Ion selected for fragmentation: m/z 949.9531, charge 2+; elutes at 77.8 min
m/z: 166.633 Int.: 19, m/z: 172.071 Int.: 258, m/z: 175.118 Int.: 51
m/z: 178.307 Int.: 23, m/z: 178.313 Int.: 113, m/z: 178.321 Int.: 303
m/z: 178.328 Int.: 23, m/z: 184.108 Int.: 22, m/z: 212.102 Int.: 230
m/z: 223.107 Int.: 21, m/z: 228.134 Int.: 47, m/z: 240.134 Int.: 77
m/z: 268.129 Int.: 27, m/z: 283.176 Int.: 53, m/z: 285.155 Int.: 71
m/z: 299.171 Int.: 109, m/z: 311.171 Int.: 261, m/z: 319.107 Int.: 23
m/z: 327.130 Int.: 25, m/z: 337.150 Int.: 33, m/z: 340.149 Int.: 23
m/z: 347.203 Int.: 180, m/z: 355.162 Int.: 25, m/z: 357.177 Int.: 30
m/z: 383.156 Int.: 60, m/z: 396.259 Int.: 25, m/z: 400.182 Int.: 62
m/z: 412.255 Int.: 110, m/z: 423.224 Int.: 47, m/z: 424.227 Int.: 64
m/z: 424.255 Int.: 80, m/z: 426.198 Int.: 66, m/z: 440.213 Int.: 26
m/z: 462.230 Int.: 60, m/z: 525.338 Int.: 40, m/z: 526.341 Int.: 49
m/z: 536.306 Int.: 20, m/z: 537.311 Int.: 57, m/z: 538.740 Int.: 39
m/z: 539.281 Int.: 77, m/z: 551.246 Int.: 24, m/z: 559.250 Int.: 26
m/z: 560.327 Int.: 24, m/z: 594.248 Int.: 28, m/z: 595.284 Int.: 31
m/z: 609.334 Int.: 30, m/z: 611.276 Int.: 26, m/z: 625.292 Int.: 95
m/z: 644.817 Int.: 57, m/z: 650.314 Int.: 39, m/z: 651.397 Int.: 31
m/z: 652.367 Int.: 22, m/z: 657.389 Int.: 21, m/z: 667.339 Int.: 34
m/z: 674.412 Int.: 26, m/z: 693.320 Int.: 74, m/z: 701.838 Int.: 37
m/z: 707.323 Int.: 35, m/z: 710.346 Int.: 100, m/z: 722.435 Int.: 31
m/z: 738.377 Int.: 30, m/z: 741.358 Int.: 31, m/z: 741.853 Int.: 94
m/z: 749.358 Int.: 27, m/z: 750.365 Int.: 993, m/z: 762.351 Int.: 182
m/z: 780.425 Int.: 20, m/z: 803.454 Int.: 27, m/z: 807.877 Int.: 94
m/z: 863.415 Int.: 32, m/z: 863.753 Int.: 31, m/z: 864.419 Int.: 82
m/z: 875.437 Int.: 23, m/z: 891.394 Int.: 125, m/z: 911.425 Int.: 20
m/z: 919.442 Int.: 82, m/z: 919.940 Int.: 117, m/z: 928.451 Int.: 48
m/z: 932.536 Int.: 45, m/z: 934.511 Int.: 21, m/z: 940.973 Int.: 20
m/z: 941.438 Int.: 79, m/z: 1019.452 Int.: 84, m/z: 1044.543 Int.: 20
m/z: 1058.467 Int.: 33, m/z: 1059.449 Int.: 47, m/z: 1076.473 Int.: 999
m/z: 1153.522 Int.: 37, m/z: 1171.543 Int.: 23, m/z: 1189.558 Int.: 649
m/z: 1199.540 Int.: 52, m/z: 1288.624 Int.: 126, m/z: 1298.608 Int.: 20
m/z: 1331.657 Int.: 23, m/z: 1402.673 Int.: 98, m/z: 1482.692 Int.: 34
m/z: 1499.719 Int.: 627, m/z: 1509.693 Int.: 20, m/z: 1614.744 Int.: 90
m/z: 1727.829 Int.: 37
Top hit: (carb)-QLDPNVIGQEHYDTAR (prob. 0.80)
Fragment matches:
172.071 → b1
175.118 → y1
184.108 → PN-CO internal
212.102 → PN internal
268.129 → b2-NH3
285.155 → b2
299.171 → IGQ internal
311.171 → PNV internal
327.130 → DPN internal
347.203 → y3
383.156 → b3-NH3
400.182 → b3
424.255 → PNVI internal
426.198 → DPNV internal
440.213 → LDPN internal
462.230 → y4
538.740 → y9++
594.248 → b5-NH3
595.284 → y10++
609.334 → PNVIGQ internal
611.276 → b5
625.292 → y5
644.817 → y11++
693.320 → b6-NH3
701.838 → y12++
710.346 → b6
741.358 → y13-H2O++
741.853 → y13-NH3++
750.365 → y13++
762.351 → y6
807.877 → y14++
864.419 → y15++
891.394 → y7
941.438 → precursor-NH3++
1019.452 → y8
1058.467 → y9-H2O
1059.449 → y9-NH3
1076.473 → y9
1171.543 → y10-H2O
1189.558 → y10
1288.624 → y11
1402.673 → y12
1482.692 → y13-NH3
1499.719 → y13
1614.744 → y14
1727.829 → y15

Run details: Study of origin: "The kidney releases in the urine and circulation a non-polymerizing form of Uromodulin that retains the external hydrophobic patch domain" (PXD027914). Recorded for this sample: organism: Homo sapiens; method: Orbitrap Fusion Lumos, trypsin digest, EThcD. The proteins were cleaved with trypsin. Fragmentation by HCD.